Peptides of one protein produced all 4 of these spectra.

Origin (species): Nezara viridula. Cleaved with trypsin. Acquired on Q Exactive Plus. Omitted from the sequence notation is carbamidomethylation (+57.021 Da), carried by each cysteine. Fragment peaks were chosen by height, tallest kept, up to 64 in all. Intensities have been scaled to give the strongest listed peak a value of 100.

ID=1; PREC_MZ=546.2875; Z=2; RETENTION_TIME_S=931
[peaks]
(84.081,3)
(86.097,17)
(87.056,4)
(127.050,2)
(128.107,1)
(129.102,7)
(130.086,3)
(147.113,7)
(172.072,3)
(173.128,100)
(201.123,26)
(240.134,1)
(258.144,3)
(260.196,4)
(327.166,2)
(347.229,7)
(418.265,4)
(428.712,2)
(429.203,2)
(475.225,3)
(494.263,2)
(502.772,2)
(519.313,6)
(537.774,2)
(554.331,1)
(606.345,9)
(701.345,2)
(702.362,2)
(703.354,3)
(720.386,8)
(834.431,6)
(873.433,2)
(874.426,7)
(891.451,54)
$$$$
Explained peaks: y1 +K at 147.113; y2 +L at 260.196; y3 +S at 347.229; y4 +A at 418.265; y5 +T at 519.313; y6 +S at 606.345; y7 +N at 720.386; y8 +N at 834.431; y9 +G at 891.451; y10^2 +L at 502.772; b2 +SL at 201.123; b3 +G at 258.144; y1-H2O at 129.102; y1-NH3 at 130.086; y7-NH3 at 703.354; y9-H2O at 873.433; y9-NH3 at 874.426; y10-NH3^2 at 494.263; b3-H2O at 240.134; a2 at 173.128; precursor-NH3^2 at 537.774; int. GN at 172.072; imm K-NH3 at 84.081; imm L/I at 86.097; imm N at 87.056
Potential peptides:
1) SLGNNSTASLK (99%)

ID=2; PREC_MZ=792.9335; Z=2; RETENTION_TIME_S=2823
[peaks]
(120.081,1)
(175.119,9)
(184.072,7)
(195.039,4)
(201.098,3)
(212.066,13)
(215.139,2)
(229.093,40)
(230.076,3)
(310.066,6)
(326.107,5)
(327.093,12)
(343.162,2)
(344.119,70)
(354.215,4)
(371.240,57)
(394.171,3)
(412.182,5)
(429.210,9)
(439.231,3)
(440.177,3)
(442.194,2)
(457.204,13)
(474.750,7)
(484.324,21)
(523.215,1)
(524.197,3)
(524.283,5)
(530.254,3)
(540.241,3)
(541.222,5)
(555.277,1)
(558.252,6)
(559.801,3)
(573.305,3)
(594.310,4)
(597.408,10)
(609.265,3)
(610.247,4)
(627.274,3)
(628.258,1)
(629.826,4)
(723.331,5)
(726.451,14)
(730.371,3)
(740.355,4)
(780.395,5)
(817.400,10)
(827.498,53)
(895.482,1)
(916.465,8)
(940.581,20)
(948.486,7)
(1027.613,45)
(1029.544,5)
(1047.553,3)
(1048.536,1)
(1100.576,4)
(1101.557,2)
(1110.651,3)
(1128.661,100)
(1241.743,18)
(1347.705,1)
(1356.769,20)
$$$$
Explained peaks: y1 +R at 175.119; y3 +PV at 371.240; y4 +I at 484.324; y5 +I at 597.408; y6 +E at 726.451; y7 +T at 827.498; y8 +I at 940.581; y9 +S at 1027.613; y10 +T at 1128.661; y11 +I at 1241.743; y12 +D at 1356.769; b2 +NN at 229.093; b3 +D at 344.119; b4 +I at 457.204; b5 +T at 558.252; y3-NH3 at 354.215; y10-H2O at 1110.651; b2-NH3 at 212.066; b3-H2O at 326.107; b3-NH3 at 327.093; b4-NH3 at 440.177; b5-H2O at 540.241; b5-NH3 at 541.222; b6-H2O at 627.274; b6-NH3 at 628.258; b7-H2O at 740.355; a2 at 201.098; a4 at 429.210; a5 at 530.254; int. IT at 215.139; int. ND at 230.076; int. NDI at 343.162
Potential peptides:
1) NNDITSITEIIPVR (99%)

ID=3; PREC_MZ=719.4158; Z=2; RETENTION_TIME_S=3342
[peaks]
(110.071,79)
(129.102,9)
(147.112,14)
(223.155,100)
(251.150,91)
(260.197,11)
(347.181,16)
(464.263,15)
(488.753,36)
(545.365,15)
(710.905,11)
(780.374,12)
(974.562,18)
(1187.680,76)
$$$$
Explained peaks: y1 +K at 147.112; y2 +L at 260.197; y5 +TAL at 545.365; y9 at 974.562; y11 +NV at 1187.680; b2 +HI at 251.150; b4 +NV at 464.263; b7 +MNA at 780.374; y1-H2O at 129.102; b3-H2O at 347.181; b9-H2O^2 at 488.753; a2 at 223.155; precursor-NH3^2 at 710.905; imm H at 110.071
Potential peptides:
1) HINVMNAITALLK (99%)

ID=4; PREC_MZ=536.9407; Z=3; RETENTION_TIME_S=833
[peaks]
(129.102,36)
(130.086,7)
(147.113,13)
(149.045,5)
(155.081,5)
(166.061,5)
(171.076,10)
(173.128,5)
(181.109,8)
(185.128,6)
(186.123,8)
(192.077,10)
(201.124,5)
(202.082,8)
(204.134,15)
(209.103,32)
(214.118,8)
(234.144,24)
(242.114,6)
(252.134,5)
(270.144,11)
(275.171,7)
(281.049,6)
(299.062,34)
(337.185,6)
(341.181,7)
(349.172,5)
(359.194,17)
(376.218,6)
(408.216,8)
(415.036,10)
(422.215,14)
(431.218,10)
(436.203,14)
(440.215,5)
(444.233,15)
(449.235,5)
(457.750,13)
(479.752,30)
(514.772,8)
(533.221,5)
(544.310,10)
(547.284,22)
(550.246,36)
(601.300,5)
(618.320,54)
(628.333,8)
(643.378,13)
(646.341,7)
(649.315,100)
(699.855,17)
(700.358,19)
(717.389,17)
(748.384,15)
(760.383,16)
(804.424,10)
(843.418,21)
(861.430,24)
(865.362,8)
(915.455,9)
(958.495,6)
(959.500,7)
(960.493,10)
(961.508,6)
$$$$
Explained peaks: y1 +K at 147.113; y2 +S at 234.144; y3 +D at 349.172; y4 +S at 436.203; y5 +N at 550.246; y6 +V at 649.315; y7 +V at 748.384; b6 at 646.341; b7 +N at 760.383; b8 +T at 861.430; b8^2 at 431.218; b9 +V at 960.493; y1-H2O at 129.102; y1-NH3 at 130.086; y5-NH3 at 533.221; b6-H2O at 628.333; b8-H2O at 843.418; b8-H2O^2 at 422.215
Potential peptides:
1) KLDTTSNTVVNSDSK (99%)

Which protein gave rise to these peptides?
Ribosomal L1 domain-containing protein 1 (NEZAVI_LOCUS1153, A0A9P0H034).

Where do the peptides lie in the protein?
SLGNNSTASLK (26-36), KLDTTSNTVVNSDSK (246-260), HINVMNAITALLK (292-304), NNDITSITEIIPVR (379-392).

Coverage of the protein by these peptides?
Residue count: 53 covered of 843 total (6%).